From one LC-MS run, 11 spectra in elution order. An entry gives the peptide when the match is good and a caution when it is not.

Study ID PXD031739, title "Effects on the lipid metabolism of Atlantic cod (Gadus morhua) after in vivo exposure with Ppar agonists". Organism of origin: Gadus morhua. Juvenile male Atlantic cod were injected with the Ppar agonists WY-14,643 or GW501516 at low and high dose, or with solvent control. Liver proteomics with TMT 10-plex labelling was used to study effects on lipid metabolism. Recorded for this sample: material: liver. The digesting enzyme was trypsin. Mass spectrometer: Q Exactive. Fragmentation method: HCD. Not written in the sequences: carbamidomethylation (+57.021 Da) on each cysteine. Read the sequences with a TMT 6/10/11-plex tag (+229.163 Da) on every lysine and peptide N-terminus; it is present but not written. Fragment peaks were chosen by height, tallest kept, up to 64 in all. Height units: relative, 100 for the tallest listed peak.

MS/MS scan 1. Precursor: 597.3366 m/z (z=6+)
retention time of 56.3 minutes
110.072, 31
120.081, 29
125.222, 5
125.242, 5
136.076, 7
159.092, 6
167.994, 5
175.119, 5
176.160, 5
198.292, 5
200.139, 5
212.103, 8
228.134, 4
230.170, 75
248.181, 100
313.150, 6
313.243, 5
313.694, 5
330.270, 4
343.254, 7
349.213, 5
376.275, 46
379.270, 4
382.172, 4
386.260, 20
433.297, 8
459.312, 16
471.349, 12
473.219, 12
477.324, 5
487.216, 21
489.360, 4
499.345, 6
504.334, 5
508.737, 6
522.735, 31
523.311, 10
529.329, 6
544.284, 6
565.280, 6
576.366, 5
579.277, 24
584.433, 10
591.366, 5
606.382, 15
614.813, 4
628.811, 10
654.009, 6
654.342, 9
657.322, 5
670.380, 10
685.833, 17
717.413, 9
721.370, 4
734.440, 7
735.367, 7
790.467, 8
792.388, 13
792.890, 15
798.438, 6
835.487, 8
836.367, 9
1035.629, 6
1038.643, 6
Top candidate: HGHCDHALVGGVNLLLKPNTSVQFM(+15.99)K as its M+3 isotope
ID confidence: 95%
Order not shown by the fragments: H1-D5, L14-V22
Assigned peaks: 110.07 = Imm-H | 120.08 = Imm-F | 230.17 = whole tag | 313.15 = PNT internal | 376.28 = y1 | 459.31 = y2-64 | 487.22 = b6^2+ | 522.74 = b7^2+ | 523.31 = y2 | 579.28 = b8^2+ | 584.43 = LLK internal | 606.38 = y3-64 | 628.81 = b9^2+ | 657.32 = b10^2+ | 670.38 = y3 | 685.83 = b11^2+ | 734.44 = y4-64 | 735.37 = b12^2+ | 792.39 = b13^2+ | 792.89 = b13^2+ M+1 | 798.44 = y4 | 836.37 = b5

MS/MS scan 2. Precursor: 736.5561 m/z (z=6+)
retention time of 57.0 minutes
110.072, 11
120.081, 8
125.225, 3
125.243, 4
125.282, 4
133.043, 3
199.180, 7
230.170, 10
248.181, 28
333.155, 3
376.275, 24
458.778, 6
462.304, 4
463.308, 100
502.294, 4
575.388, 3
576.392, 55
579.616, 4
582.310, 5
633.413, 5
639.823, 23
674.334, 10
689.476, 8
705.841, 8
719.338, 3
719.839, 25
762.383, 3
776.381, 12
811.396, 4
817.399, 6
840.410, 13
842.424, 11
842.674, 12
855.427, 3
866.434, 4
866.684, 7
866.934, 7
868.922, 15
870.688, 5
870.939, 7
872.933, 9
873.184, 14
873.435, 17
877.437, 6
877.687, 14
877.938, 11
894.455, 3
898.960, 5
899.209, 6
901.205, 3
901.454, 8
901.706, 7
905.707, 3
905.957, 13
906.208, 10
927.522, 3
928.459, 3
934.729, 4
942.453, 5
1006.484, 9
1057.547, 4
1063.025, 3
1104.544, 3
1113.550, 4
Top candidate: KEAESCDCLQGFQLTHSLGGGTGSGM(+15.99)GTLLISKIR as its M+2 isotope
ID confidence: 90%
Order not shown by the fragments: K1-E4, H16-S17, L18-R35
Assigned peaks: 110.07 = Imm-H | 120.08 = Imm-F | 133.04 = Imm-C(cam) | 230.17 = whole tag | 333.16 = QGF internal | 458.78 = b4^2+ | 502.29 = b5^2+ | 582.31 = b6^2+ | 639.82 = b7^2+ | 719.84 = b8^2+ | 776.38 = b9^2+ | 817.40 = b17^3+ | 840.41 = b10^2+ | 868.92 = b11^2+ | 942.45 = b12^2+ | 1006.48 = b13^2+ | 1063.03 = b14^2+ | 1104.54 = b15-18^2+ | 1113.55 = b15^2+

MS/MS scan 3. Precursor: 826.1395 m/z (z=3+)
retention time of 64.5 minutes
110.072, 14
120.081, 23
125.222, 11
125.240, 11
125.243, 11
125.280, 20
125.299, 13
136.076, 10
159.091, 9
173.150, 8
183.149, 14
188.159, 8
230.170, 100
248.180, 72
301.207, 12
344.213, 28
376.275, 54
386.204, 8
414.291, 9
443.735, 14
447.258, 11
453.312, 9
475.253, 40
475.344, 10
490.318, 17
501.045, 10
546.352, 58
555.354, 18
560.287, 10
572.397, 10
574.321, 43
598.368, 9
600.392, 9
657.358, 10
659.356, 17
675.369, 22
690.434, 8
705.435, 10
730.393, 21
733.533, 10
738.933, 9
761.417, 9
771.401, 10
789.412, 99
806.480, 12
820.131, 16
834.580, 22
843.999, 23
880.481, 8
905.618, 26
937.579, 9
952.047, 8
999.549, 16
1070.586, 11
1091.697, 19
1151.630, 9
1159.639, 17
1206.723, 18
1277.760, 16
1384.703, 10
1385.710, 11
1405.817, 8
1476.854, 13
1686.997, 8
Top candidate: NMVTNPLAQADWATKK as its M+1 isotope
ID confidence: 99%
Protein: Myosin-9 (myh9b, A0A8C5AF07)
Residues: 15-30
Order not shown by the fragments: P6-L7
Assigned peaks: 159.09 = Imm-W | 230.17 = whole tag | 344.21 = b1 | 376.28 = y1 | 447.26 = a2 | 453.31 = y4^2+ | 475.25 = b2 | 546.35 = y5^2+ | 574.32 = b3 | 657.36 = b4-18 | 675.37 = b4 | 733.53 = y2 | 738.93 = y9^2+ | 761.42 = a5 | 771.40 = b5-18 | 789.41 = b5 | 820.13 = prec-17^3+ | 834.58 = y3 | 844.00 = y11^2+ | 905.62 = y4 | 999.55 = b7 | 1070.59 = b8 | 1091.70 = y5 | 1206.72 = y6 | 1277.76 = y7 | 1384.70 = b11 | 1385.71 = b11 M+1 | 1405.82 = y8 | 1476.85 = y9 | 1687.00 = y11

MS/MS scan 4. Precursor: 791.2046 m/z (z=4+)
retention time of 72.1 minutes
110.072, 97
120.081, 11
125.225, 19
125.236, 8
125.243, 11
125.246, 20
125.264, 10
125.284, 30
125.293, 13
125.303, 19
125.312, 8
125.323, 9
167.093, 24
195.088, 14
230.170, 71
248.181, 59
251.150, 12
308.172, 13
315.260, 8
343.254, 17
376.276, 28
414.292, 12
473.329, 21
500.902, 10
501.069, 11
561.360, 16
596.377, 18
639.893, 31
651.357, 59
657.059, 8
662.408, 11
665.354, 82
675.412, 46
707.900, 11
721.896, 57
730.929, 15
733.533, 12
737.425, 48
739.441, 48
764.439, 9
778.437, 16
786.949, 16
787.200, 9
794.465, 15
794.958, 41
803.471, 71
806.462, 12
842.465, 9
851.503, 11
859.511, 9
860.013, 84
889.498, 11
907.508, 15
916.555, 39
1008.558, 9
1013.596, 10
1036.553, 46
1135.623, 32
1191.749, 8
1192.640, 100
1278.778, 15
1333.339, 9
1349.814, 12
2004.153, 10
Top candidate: LAFTGSTEVGHLIQQASGSSNLKK as its M+1 isotope
ID confidence: 99%
Protein: Aldehyde dehydrogenase, mitochondrial-like (LOC115554282, A0A8C5AY54)
Residues: 284-307
Order not shown by the fragments: G5-S6, G18-L22
Assigned peaks: 110.07 = Imm-H | 120.08 = Imm-F | 167.09 = GH-28 internal | 195.09 = GH internal | 230.17 = whole tag | 251.15 = HL internal | 308.17 = GHL internal | 315.26 = a1 | 343.25 = b1 | 376.28 = y1 | 414.29 = b2 | 561.36 = b3 | 596.38 = y7^2+ | 639.89 = y8^2+ | 657.06 = y14^3+ | 662.41 = b4 | 665.35 = b11^2+ | 675.41 = y9^2+ | 721.90 = b12^2+ | 730.93 = y10-17^2+ | 733.53 = y2 | 739.44 = y10^2+ | 778.44 = b13^2+ | 794.47 = y11-18^2+ | 794.96 = y11-17^2+ | 803.47 = y11^2+ | 806.46 = b6 | 842.47 = b14^2+ | 851.50 = y12-17^2+ | 860.01 = y12^2+ | 889.50 = b7-18 | 907.51 = b7 | 916.56 = y13^2+ | 1008.56 = a8 | 1013.60 = y15^2+ | 1036.55 = b8 | 1135.62 = b9 | 1191.75 = y7 | 1192.64 = b10 | 1278.78 = y8 | 1349.81 = y9

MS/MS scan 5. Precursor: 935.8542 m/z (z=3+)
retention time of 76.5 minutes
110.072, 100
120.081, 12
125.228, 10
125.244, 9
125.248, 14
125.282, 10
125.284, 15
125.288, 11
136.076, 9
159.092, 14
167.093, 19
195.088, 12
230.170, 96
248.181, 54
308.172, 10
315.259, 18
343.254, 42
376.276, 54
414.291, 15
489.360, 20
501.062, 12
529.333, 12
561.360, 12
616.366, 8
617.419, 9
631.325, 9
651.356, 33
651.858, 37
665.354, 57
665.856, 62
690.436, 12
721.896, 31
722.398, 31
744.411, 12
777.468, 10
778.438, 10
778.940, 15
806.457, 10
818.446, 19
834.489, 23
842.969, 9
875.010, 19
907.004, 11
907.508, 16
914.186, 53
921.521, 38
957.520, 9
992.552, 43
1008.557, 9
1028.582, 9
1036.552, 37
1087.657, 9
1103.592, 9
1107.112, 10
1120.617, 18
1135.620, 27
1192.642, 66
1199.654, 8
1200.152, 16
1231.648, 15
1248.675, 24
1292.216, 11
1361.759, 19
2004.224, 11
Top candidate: LAFTGSTEVGHLIQQASGSSNLK as its M+2 isotope
ID confidence: 99%
Protein: Aldehyde dehydrogenase, mitochondrial-like (LOC115554282, A0A8C5AY54)
Residues: 284-306
Order not shown by the fragments: T4-S6, S20-N21
Assigned peaks: 110.07 = Imm-H | 120.08 = Imm-F | 167.09 = GH-28 internal | 195.09 = GH internal | 230.17 = whole tag | 308.17 = GHL internal | 315.26 = a1 | 343.25 = b1 | 376.28 = y1 | 414.29 = b2 | 489.36 = y2 | 561.36 = b3 | 665.35 = b11^2+ | 665.86 = b11^2+ M+1 | 690.44 = y4 | 721.90 = b12^2+ | 722.40 = b12^2+ M+1 | 777.47 = y5 | 778.44 = b13^2+ | 778.94 = b13^2+ M+1 | 806.46 = b6 | 834.49 = y6 | 907.51 = b7 | 921.52 = y7 | 992.55 = y8 | 1008.56 = a8 | 1036.55 = b8 | 1103.59 = y9-17 | 1120.62 = y9 | 1135.62 = b9 | 1192.64 = b10 | 1231.65 = y10-17 | 1248.68 = y10 | 1361.76 = y11

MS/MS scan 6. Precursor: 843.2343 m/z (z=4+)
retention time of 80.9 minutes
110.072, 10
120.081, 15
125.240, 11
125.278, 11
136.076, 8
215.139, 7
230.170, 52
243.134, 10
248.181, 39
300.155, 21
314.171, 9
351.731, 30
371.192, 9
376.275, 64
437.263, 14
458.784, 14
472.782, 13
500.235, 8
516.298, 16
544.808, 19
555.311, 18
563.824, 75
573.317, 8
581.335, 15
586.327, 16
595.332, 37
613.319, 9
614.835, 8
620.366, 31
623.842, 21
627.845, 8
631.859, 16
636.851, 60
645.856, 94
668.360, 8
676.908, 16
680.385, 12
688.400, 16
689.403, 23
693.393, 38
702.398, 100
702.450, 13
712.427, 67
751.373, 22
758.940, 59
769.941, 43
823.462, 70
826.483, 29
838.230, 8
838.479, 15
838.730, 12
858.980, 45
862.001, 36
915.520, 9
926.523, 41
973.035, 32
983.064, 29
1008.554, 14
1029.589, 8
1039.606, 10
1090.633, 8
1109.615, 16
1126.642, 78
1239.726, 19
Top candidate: KDGNASGTTLLEALDAILPPSRPTDK as its M+2 isotope
ID confidence: 99%
Order not shown by the fragments: K1-D2, G3-N4, P20-R22, P23-D25
Assigned peaks: 215.14 = TL internal | 230.17 = whole tag | 243.13 = LE internal | 300.16 = ALD internal | 314.17 = LEA internal | 351.73 = b2^2+ | 371.19 = ALDA internal | 376.28 = y1 | 437.26 = b4^2+ | 472.78 = b5^2+ | 516.30 = b6^2+ | 544.81 = b7^2+ | 555.31 = y8-17^2+ | 563.82 = y8^2+ | 586.33 = b8-18^2+ | 595.33 = b8^2+ | 620.37 = y9^2+ | 636.85 = b9-18^2+ | 645.86 = b9^2+ | 676.91 = y10^2+ | 689.40 = y4 | 693.39 = b10-18^2+ | 702.40 = b10^2+ | 702.45 = b2 | 712.43 = y11^2+ | 758.94 = b11^2+ | 769.94 = y12^2+ | 823.46 = b12^2+ | 826.48 = y13^2+ | 838.23 = prec-18^4+ | 838.48 = prec-17^4+ | 838.73 = prec-17^4+ M+1 | 858.98 = b13^2+ | 862.00 = y14^2+ | 915.52 = b14^2+ | 926.52 = y15^2+ | 973.04 = b15^2+ | 983.06 = y16^2+ | 1008.55 = b16^2+ | 1029.59 = y7 | 1039.61 = y17^2+ | 1109.62 = y8-17 | 1126.64 = y8 | 1239.73 = y9

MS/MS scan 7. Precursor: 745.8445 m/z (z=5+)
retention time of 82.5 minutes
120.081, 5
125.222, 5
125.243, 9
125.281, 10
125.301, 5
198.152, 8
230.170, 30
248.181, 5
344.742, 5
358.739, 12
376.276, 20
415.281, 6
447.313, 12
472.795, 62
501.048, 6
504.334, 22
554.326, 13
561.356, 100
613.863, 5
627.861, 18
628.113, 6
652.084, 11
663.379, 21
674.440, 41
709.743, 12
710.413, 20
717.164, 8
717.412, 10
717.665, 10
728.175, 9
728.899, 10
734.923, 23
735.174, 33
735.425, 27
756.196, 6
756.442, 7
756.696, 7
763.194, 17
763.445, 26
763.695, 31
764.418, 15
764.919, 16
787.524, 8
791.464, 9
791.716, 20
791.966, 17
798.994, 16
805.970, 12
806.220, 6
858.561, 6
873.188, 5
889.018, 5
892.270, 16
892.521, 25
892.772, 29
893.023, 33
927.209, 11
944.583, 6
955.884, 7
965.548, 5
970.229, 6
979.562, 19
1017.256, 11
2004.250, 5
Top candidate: KELDYFAMALEKPQRPFLAILGGAK as its M+2 isotope
ID confidence: 99%
Order not shown by the fragments: K1-E2, L10-E11, P13-L18
Assigned peaks: 120.08 = Imm-F | 230.17 = whole tag | 358.74 = b2^2+ | 376.28 = y1 | 415.28 = b3^2+ | 447.31 = y2 | 472.80 = b4^2+ | 504.33 = y3 | 554.33 = b5^2+ | 561.36 = y4 | 627.86 = b6^2+ | 652.08 = y14^3+ | 663.38 = b7^2+ | 674.44 = y5 | 709.74 = b12^3+ | 728.90 = b8^2+ | 764.42 = b9^2+ | 764.92 = b9^2+ M+1 | 787.52 = y6 | 798.99 = y13^2+ | 858.56 = y7 | 927.21 = y21^3+ | 944.58 = b4 | 955.88 = b18^3+ | 965.55 = y22^3+ | 979.56 = b19^3+ | 1017.26 = b20^3+

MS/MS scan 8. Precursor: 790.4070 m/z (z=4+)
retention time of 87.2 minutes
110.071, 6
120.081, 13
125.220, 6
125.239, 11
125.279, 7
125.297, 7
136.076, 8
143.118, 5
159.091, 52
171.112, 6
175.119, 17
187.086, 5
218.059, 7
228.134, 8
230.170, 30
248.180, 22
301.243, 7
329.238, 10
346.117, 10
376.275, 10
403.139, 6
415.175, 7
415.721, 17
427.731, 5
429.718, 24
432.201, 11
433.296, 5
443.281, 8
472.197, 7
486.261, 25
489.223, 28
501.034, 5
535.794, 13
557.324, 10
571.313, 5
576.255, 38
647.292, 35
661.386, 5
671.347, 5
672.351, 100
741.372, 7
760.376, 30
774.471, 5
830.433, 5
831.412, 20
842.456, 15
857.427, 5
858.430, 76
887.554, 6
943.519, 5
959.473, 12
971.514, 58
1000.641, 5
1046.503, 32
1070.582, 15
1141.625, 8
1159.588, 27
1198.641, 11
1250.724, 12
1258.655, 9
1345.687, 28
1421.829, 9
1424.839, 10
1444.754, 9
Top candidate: GGVNDWLVAGLGCGQVSVLSQALASGPCR as its M+1 isotope
ID confidence: 98%
Protein: NIF3-like protein 1 (nif3l1, A0A8C5F967)
Residues: 182-210
Order not shown by the fragments: G1-V3, L11-Q15, P27-C28
Assigned peaks: 143.12 = VA-28 internal | 159.09 = Imm-W | 171.11 = VA internal | 175.12 = y1 | 218.06 = GC internal | 228.13 = QV internal | 230.17 = whole tag | 346.12 = CGQ internal | 403.14 = GCGQ internal | 415.18 = y3-17 | 432.20 = y3 | 443.28 = b3 | 472.20 = y4-17 | 489.22 = y4 | 557.32 = b4 | 576.26 = y5 | 647.29 = y6 | 672.35 = b5 | 760.38 = y7 | 830.43 = a6 | 831.41 = y8 | 858.43 = b6 | 943.52 = a7 | 959.47 = y9 | 971.51 = b7 | 1046.50 = y10 | 1070.58 = b8 | 1141.63 = b9 | 1159.59 = y11 | 1198.64 = b10 | 1258.66 = y12 | 1345.69 = y13 | 1444.75 = y14

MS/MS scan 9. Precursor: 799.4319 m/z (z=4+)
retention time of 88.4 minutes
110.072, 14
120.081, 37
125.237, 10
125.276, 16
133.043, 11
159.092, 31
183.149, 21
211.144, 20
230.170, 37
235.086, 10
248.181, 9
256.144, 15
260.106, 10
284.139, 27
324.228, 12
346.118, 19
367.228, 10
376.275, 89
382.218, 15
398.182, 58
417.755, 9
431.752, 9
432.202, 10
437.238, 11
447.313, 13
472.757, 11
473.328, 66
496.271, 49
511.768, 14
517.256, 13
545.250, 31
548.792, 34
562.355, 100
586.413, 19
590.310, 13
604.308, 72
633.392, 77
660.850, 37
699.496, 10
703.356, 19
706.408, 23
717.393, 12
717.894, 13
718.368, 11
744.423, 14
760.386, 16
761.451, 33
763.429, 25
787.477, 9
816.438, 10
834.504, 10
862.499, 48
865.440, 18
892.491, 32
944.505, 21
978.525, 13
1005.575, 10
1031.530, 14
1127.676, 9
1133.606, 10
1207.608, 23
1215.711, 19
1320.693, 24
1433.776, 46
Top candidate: HEPIGVCGQIIPWN(+0.98)FPLLMQAWK as its M+1 isotope
ID confidence: 85%
Runners-up: HEPIGVCGQIIPWNFPLLMQAWK as its M+2 isotope [5%]
The 1 Da shift has two readings: isotope or deamidation.
Protein: Aldehyde dehydrogenase, mitochondrial-like (LOC115554282, A0A8C5AY54)
Residues: 199-221
Order not shown by the fragments: P3-I4, G8-Q9, P12-F15, P16-L17
Assigned peaks under the best match: 110.07 = Imm-H | 120.08 = Imm-F | 133.04 = Imm-C(cam) | 159.09 = Imm-W | 183.15 = PI-28 internal | 211.14 = PI internal | 230.17 = whole tag | 256.14 = PW-28 internal | 260.11 = VC internal | 284.14 = PW internal | 324.23 = IIP internal | 346.12 = CGQ internal | 367.23 = b1 | 376.28 = y1 | 382.22 = b5^2+ | 431.75 = b6^2+ | 496.27 = b2 | 511.77 = b7^2+ | 562.36 = y2 | 604.31 = b9^2+ | 633.39 = y3 | 660.85 = b10^2+ | 706.41 = b4 | 717.39 = b11^2+ | 717.89 = b11^2+ M+1 | 744.42 = y4-17 | 761.45 = y4 | 763.43 = b5 | 834.50 = a6 | 862.50 = b6 | 892.49 = y5 | 1005.58 = y6 | 1207.61 = b9 | 1215.71 = y8 | 1320.69 = b10 | 1433.78 = b11

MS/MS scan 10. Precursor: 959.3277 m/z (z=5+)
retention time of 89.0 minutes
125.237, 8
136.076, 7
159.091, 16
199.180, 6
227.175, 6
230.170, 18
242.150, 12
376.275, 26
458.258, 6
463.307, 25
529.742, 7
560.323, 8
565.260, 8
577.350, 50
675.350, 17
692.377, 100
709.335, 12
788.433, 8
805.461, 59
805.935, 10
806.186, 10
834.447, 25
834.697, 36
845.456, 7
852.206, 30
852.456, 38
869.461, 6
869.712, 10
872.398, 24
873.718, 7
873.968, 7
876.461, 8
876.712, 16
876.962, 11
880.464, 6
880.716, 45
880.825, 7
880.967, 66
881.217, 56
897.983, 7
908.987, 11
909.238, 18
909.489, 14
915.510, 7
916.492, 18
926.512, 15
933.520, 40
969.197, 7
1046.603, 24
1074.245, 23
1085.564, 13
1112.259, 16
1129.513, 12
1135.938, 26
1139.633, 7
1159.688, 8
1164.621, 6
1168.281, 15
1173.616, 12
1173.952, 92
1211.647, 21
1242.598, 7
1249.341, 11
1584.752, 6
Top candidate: DYSNYWAIINDLKDKIHGATVDNANILLQIDNSK as its M+1 isotope
ID confidence: 75%
Runners-up: DYSNYWAIINDLKDKIHGATVDNAN(+0.98)ILLQIDNSK [10%]; DYSNYWAIINDLKDKIHGATVDN(+0.98)ANILLQIDNSK [10%]
The 1 Da shift has two readings: isotope or deamidation.
Assigned peaks under the best match: 136.08 = Imm-Y | 159.09 = Imm-W | 199.18 = II-28 internal | 227.18 = II internal | 230.17 = whole tag | 242.15 = LQ internal | 376.28 = y1 | 458.26 = y6-18^2+ | 463.31 = y2 | 560.32 = y3-17 | 577.35 = y3 | 675.35 = y4-17 | 692.38 = y4 | 709.34 = b4 | 788.43 = y5-17 | 805.46 = y5 | 872.40 = b5 | 880.83 = b16^3+ | 915.51 = y6-18 | 916.49 = y6-17 | 926.51 = b17^3+ | 933.52 = y6 | 969.20 = b19^3+ | 1046.60 = y7 | 1074.25 = b22^3+ | 1085.56 = b14^2+ | 1112.26 = b23^3+ | 1129.51 = b7 | 1135.94 = b24^3+ | 1159.69 = y8 | 1173.95 = b25^3+ | 1211.65 = b26^3+ | 1242.60 = b8 | 1249.34 = b27^3+ | 1584.75 = b11

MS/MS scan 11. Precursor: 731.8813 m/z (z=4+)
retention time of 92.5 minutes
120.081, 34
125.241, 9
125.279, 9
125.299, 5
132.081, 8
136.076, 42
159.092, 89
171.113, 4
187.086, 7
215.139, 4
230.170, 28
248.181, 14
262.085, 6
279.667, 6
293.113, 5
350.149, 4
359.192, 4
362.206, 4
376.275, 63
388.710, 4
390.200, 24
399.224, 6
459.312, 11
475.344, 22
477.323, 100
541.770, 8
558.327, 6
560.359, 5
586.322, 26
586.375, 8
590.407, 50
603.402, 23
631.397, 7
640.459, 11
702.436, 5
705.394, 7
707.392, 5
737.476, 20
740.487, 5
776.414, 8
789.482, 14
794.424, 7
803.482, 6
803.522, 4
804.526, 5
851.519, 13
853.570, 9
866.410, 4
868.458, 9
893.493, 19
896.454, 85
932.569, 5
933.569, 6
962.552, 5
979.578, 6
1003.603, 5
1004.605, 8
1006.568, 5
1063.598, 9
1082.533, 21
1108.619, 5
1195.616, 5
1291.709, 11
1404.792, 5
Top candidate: CPVFYWLSGLTCTEQNFITK as its M+2 isotope
ID confidence: 99%
Protein: S-formylglutathione hydrolase (esd, A0A8C5FN20)
Residues: 121-140
Order not shown by the fragments: P2-V3, F4-Y5, S8-T13
Assigned peaks: 120.08 = Imm-F | 136.08 = Imm-Y | 159.09 = Imm-W | 171.11 = GL internal | 215.14 = LT internal | 230.17 = whole tag | 262.09 = TC internal | 350.15 = YW internal | 359.19 = SGLT internal | 362.21 = a1 | 376.28 = y1 | 390.20 = b1 | 459.31 = y2-18 | 477.32 = y2 | 558.33 = a3 | 586.32 = b3 | 590.41 = y3 | 737.48 = y4 | 851.52 = y5 | 868.46 = a5 | 896.45 = b5 | 962.55 = y6-17 | 979.58 = y6 | 1082.53 = b6 | 1108.62 = y7 | 1195.62 = b7